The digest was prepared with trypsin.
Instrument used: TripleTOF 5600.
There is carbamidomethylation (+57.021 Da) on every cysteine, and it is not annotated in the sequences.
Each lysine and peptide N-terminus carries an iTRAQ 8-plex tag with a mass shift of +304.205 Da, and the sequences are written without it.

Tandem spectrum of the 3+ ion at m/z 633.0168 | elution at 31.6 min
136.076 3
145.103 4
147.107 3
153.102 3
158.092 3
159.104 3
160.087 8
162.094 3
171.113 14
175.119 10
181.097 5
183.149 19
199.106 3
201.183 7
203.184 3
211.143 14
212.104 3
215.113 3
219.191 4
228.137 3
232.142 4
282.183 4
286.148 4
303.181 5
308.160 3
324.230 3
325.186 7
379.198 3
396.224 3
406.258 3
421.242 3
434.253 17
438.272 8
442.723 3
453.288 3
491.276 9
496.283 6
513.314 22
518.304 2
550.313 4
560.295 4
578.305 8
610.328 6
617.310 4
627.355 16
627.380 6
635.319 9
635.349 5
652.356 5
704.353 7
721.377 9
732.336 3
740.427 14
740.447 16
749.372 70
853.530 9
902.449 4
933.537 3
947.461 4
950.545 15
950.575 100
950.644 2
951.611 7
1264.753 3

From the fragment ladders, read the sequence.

The precursor appears at m/z 633.0168 with charge 3+; its neutral mass is 1896.029 Da.

Starting from water plus a proton (19.018), the y series reads from the C-terminus:
y1 175.119: +156.101 = R
y2 232.142: +57.023 = G
y3 303.181: +71.039 = A
y5 513.314: +210.133 = a gap that could be L/I + P
y6 627.355: +114.041 = N
y7 740.447: +113.092 = L/I
y8 853.530: +113.083 = L/I
y9 950.575: +97.045 = P
Between the last y ion and the whole peptide (MH+): 946.46 = a gap, not read here

Reading from the N-terminal end, the b series starts at a proton (1.007):
b1 434.253: +433.246 = E with the terminal +304.21
b2 491.276: +57.023 = G
b3 578.305: +87.029 = S
b4 635.319: +57.014 = G
b5 749.372: +114.053 = N
b7 947.461: +198.089 = a gap that could be P + T

Result: EGSGN[198.089]PLLN[210.133]AGR, incomplete where a mass is shown. L is written for L/I.

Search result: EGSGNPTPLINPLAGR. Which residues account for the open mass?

198.089 = PT (calculated 198.100)
210.133 = PL (calculated 210.137)
Peptide mass: 1896.037 Da (calculated).

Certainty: 0.99
Peaks accounted for:
| m/z | ion |
|---|---|
| 158.092 | y_1-NH3 |
| 171.113 | internal PT-CO |
| 175.119 | y_1 |
| 181.097 | internal PT-H2O |
| 183.149 | internal PL-CO |
| 199.106 | internal PT |
| 211.143 | internal PL |
| 212.104 | internal NP |
| 215.113 | y_2-NH3 |
| 232.142 | y_2 |
| 282.183 | internal PLA |
| 286.148 | y_3-NH3 |
| 303.181 | y_3 |
| 324.230 | internal PLI |
| 325.186 | internal INP |
| 396.224 | internal NPLA |
| 406.258 | a_1 |
| 434.253 | b_1 |
| 438.272 | internal PLIN |
| 491.276 | b_2 |
| 496.283 | y_5-NH3 |
| 513.314 | y_5 |
| 550.313 | a_3 |
| 560.295 | b_3-H2O |
| 578.305 | b_3 |
| 610.328 | y_6-NH3 |
| 617.310 | b_4-H2O |
| 627.355 | y_6 |
| 635.319 | b_4 |
| 721.377 | a_5 |
| 732.336 | b_5-NH3 |
| 740.447 | y_7 |
| 749.372 | b_5 |
| 853.530 | y_8 |
| 933.537 | y_9-NH3 |
| 947.461 | b_7 |
| 950.575 | y_9 |